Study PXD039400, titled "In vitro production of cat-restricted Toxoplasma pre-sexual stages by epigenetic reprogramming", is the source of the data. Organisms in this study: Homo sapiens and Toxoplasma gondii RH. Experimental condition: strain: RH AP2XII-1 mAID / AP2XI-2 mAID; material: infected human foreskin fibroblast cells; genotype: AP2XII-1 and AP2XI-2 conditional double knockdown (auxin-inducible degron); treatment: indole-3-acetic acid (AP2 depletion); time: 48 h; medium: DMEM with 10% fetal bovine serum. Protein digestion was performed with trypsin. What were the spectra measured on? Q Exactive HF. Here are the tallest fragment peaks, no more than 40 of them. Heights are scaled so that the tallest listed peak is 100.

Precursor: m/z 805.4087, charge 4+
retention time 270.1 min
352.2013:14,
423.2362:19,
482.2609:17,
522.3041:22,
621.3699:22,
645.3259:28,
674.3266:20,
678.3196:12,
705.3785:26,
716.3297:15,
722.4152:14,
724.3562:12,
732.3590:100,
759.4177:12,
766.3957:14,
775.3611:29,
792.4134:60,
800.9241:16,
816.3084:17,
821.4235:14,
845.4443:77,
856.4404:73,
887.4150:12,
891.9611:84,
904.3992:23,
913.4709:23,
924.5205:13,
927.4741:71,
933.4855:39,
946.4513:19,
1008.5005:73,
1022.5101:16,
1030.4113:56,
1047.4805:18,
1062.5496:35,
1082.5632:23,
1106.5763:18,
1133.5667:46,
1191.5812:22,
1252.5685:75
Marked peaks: 732.3590 y6, 891.9611 b17++, 845.4443 y7, 1252.5685 y10, 856.4404 b16++, 1008.5005 y8, 927.4741 b18++, 792.4134 b15++, 645.3259 y5, 621.3699 b6, 522.3041 b5, 674.3266 y11-H2O++, 423.2362 b4, 482.2609 y4, 722.4152 b7, 352.2013 b3
Peptide call: TIHAVVTLEAAHPDQQAALDEYISYFTSK (confidence 99%)
Mods: none
Formula: C145H220N36O47
Intensity explained: 59%
Bonds covered: 15 of 28
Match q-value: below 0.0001
Source protein: SPOC domain-containing protein (BN1205_065600, V4ZJI3)
Taxon: Toxoplasma gondii